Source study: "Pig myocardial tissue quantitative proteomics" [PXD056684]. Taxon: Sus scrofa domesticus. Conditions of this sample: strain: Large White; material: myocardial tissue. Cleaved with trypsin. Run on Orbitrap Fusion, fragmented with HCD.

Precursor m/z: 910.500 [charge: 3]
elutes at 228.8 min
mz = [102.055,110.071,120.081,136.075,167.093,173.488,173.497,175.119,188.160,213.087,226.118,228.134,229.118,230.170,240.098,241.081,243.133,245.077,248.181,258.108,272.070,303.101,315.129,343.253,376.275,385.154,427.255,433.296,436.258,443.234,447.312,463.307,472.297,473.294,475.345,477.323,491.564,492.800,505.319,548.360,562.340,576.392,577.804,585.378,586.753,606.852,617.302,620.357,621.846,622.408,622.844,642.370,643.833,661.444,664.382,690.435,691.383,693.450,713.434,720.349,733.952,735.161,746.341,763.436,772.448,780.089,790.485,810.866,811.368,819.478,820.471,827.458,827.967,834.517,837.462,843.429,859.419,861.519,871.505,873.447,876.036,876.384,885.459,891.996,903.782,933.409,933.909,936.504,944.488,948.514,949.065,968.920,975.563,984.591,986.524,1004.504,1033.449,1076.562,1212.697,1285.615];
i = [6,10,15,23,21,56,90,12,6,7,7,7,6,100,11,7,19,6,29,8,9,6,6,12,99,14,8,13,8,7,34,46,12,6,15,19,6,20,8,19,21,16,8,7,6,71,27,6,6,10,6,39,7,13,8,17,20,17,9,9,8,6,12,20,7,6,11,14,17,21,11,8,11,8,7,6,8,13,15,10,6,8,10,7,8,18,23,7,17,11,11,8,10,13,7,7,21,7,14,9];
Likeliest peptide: (tmt)-RTPMGIVLDALEQQEENISK(tmt) (prob. 98%)
Modifications: a TMT 6/10/11-plex tag on the N-terminus and a TMT 6/10/11-plex tag on K20
Formula: C112[13C]8H203N29[15N]2O38S
Share of listed intensity explained: 34%
Bonds covered: 11 of 19
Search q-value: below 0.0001
Neutral mass: 2728.478 Da
Order taken from the database: R1-V7, L8-D9, L11-E12
Peaks accounted for:
intact tag 230.170
y1 376.275
b9²⁺ 606.852
y2 463.307
b10²⁺ 642.370
y5 819.478
b12²⁺ 763.436
b7²⁺ 492.800
y4 690.435
y3 576.392
b9 1212.697
b7 984.591
y6 948.514
b13²⁺ 13C 827.967
y13²⁺ 873.447
b13²⁺ 827.458
y7 1076.562
imm. E 102.055